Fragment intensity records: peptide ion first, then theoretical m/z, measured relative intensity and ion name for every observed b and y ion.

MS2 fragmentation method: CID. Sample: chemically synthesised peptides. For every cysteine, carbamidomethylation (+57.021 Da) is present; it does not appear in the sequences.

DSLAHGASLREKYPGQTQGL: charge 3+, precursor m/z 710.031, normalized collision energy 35
203.07 1 b2
316.15 6 b3
317.18 3 y3
370.17 1 b8(2+)
387.19 6 b4
418.23 3 y4
496.26 8 y9(2+)
504.76 3 b10(2+)
524.25 19 b5
546.29 1 y5
560.79 1 y10(2+)
569.29 6 b11(2+)
581.27 50 b6
603.31 4 y6
633.33 18 b12(2+)
638.84 6 y11(2+)
652.30 7 b7
695.38 5 y12(2+)
700.36 32 y7
714.87 3 b13(2+)
738.89 7 y13(2+)
739.34 7 b8
763.39 3 b14(2+)
774.41 10 y14(2+)
791.90 3 b15(2+)
802.92 84 y15(2+)
852.42 1 b9
855.93 25 b16(2+)
863.43 16 y8
871.45 100 y16(2+)
906.97 58 y17(2+)
963.51 9 y18(2+)
970.48 16 b18(2+)
991.52 2 y9
999.00 6 b19(2+)
1007.03 1 y19(2+)
1008.52 5 b10
1120.56 1 y10
1137.56 1 b11
1265.66 1 b12
1276.66 1 y11
1428.72 1 b13
1547.82 1 y14
1604.84 1 y15

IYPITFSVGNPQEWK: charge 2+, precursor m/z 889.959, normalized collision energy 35
277.15 1 b2
333.19 5 y2
374.21 1 b3
462.23 3 y3
479.24 1 y8(2+)
487.29 1 b4
522.76 1 y9(2+)
588.34 2 b5
590.29 1 y4
596.29 1 y10(2+)
646.82 1 y11(2+)
687.35 19 y5
703.36 1 y12(2+)
735.41 6 b6
751.89 100 y13(2+)
801.39 14 y6
822.44 3 b7
833.42 3 y14(2+)
858.41 35 y7
921.51 6 b8
957.48 8 y8
978.53 6 b9
1044.51 14 y9
1092.57 8 b10
1189.63 1 b11
1191.58 9 y10
1292.63 10 y11
1317.68 3 b12
1405.71 1 y12
1446.73 5 b13
1502.76 5 y13
1632.81 2 b14

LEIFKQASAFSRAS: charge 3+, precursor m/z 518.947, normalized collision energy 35
167.10 1 y3(2+)
177.09 1 y2
210.61 1 y4(2+)
243.13 31 b2
284.15 9 y5(2+)
316.19 1 b5(2+)
319.67 3 y6(2+)
333.19 4 y3
356.22 7 b3
363.18 3 y7(2+)
380.22 1 b6(2+)
398.70 1 y8(2+)
415.74 5 b7(2+)
420.22 24 y4
459.26 10 b8(2+)
494.78 13 b9(2+)
503.29 5 b4
526.78 5 y10(2+)
567.29 44 y5
568.31 20 b10(2+)
600.31 43 y11(2+)
611.83 3 b11(2+)
631.38 1 b5
638.33 17 y6
656.85 100 y12(2+)
689.88 4 b12(2+)
721.38 13 y13(2+)
725.36 22 y7
725.40 22 b13(2+)
759.44 1 b6
796.39 2 y8
830.48 4 b7
917.51 3 b8
924.45 1 y9
988.55 7 b9
1052.55 1 y10

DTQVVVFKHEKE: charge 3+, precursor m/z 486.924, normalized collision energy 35
148.06 3 y1
203.10 1 y3(2+)
217.08 15 b2
271.63 6 y4(2+)
276.16 3 y2
335.68 2 y5(2+)
345.14 5 b3
405.20 2 y3
409.21 23 y6(2+)
444.21 8 b4
458.75 26 y7(2+)
459.26 26 b8(2+)
508.28 65 y8(2+)
527.79 1 b9(2+)
542.26 8 y4
543.28 5 b5
557.82 78 y9(2+)
592.31 1 b10(2+)
621.85 100 y10(2+)
642.35 1 b6
656.36 8 b11(2+)
670.35 2 y5
672.37 3 y11(2+)
789.41 1 b7
817.42 3 y6
916.49 2 y7
917.51 1 b8
1015.56 1 y8
1114.63 1 y9
1183.61 1 b10

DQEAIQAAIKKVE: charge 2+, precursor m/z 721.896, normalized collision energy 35
244.09 15 b2
247.13 5 y2
344.22 1 y6(2+)
373.14 13 b3
375.22 20 y3
444.17 27 b4
500.31 2 y9(2+)
503.32 26 y4
535.83 9 y10(2+)
557.26 15 b5
598.84 3 b11(2+)
600.35 13 y11(2+)
616.40 15 y5
648.37 100 b12(2+)
664.38 32 y12(2+)
685.32 5 b6
687.44 15 y6
756.35 9 b7
758.48 20 y7
827.39 20 b8
886.54 22 y8
940.47 29 b9
999.62 26 y9
1068.57 2 b10
1070.66 21 y10
1196.66 14 b11
1199.70 8 y11
1295.73 1 b12